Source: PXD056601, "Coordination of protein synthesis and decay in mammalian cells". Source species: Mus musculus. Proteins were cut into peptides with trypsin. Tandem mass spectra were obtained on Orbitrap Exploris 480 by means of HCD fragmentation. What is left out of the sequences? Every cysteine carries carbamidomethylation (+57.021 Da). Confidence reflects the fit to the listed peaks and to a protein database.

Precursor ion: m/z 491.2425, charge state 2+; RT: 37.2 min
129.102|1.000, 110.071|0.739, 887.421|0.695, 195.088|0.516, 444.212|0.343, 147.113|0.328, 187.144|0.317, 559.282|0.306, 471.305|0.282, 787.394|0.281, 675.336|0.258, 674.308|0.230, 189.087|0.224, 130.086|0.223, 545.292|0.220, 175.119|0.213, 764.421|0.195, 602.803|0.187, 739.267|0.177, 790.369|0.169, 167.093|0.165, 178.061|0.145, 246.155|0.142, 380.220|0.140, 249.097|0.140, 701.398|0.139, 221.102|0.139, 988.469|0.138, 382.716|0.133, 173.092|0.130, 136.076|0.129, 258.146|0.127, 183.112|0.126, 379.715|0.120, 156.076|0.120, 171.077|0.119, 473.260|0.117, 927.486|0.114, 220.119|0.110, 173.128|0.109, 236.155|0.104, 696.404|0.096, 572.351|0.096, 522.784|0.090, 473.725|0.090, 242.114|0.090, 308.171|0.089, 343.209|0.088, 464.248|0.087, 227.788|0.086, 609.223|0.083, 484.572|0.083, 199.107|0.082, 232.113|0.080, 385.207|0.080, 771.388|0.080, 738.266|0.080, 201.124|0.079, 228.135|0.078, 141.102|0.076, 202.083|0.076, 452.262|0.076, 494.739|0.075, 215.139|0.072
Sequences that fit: {"GHLDSPEAR": 0.99}
Modifications: none
Chemical formula: C40H64N14O15
Mass error: +2.9 ppm
Intensity explained: 23%
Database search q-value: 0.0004
From protein: RNA-binding protein 42 (Rbm42, Q91V81)
Location: 129-137
Interpreted peaks: immonium H (110.071), a2+ (167.093), y1+ (175.119), b2+ (195.088), y2+ (246.155), b3+ (308.171), y5+ (559.282), y6+ (674.308), y7+ (787.394)
Likely also present: KTVTDPEETPARK (3+), giving y1+ (147.113), y4+ (471.305), b5+ (545.292), y5+ (572.351), y6+ (701.398), b7+ (771.388), y8+ (927.486)